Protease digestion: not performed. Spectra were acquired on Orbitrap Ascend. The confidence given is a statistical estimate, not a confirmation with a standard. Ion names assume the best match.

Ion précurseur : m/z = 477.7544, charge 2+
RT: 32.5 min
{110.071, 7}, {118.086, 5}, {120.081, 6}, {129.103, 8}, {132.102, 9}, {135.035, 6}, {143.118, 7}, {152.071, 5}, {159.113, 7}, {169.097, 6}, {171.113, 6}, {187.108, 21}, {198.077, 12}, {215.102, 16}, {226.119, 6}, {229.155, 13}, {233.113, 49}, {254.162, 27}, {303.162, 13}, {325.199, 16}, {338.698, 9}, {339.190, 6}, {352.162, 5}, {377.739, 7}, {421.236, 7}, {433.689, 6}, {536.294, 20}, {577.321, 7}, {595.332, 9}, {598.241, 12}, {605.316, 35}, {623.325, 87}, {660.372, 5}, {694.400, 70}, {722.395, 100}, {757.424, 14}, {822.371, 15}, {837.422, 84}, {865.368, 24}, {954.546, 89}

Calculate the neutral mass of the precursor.
Evaluating 2 × (m/z − 1.00728) gives 953.494 Da.

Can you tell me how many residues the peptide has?
It contains 9 residues.

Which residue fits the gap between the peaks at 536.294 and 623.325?
The match is serine (S): gap 87.031, residue mass 87.032.

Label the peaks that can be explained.
- y1+, 118.09
- y2+, 233.11
- b2+, 254.16
- b3+, 325.20
- b5+, 536.29
- b6+, 623.33
- b7+, 722.40
- b8+, 837.42
- y2-H2O+, 215.10
- b6-H2O+, 605.32
- b6-H2O++, 303.16
- a6+, 595.33
- a7+, 694.40
- internal SV-CO, 159.11
- internal PA, 169.10
- internal SV, 187.11

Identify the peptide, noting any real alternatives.
RPAPNSVDV [0.99]